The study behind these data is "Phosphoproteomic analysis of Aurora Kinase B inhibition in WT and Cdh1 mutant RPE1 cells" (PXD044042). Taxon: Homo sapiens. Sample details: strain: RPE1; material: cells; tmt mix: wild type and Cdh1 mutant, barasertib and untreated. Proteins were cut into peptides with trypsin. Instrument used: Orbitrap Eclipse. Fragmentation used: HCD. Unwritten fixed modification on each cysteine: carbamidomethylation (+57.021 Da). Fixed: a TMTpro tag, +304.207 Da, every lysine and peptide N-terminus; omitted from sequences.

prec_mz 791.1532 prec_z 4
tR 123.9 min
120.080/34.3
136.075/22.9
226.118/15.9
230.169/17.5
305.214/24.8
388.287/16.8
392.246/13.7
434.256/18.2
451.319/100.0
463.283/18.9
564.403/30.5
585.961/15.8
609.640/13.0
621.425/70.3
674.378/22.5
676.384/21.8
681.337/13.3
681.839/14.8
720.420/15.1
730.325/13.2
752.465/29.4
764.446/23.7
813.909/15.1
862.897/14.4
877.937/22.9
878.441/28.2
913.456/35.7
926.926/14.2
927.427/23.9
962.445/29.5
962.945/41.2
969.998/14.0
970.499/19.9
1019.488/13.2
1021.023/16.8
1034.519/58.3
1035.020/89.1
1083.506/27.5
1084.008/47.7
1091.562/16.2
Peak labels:
- y(1)+, 451.319
- y(2)+, 564.403
- y(3)+, 621.425
- y(4)+, 752.465
- b(1)+, 434.256
- b(3)+, 676.384
- b(9)++, 730.325
- b(12)++, 862.897
- b(13)++, 926.926
- b(14)++, 962.445
- b(16)++, 1083.506
- b(9)-H3PO4++, 681.337
- b(12)-H3PO4++, 813.909
- b(13)-H3PO4++, 877.937
- b(14)-H3PO4++, 913.456
- b(15)-H3PO4++, 969.998
- b(16)-H3PO4++, 1034.519
- cleaved tag, 305.214
- b(9)-H3PO4++ isotope, 681.839
- b(13)-H3PO4++ isotope, 878.441
- b(13)++ isotope, 927.427
- b(14)++ isotope, 962.945
- b(15)-H3PO4++ isotope, 970.499
- b(16)-H3PO4++ isotope, 1035.020
- b(16)++ isotope, 1084.008
Rank 1: EIEMAS[+79.9663]EERPPAQALEIMMGLK
ID confidence: 99%
Elemental formula: C121[13C]14H228N29[15N]4O44PS3
Calculated mass: 3160.5869 Da
Share of listed intensity explained: 75%
Cleavages seen: 11 of 21
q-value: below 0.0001
Protein: Microtubule-associated protein 4 (MAP4, P27816)
Residues whose order the peaks leave open: I2-E3, M4-R9, P10-A12, L15-E16, I17-M18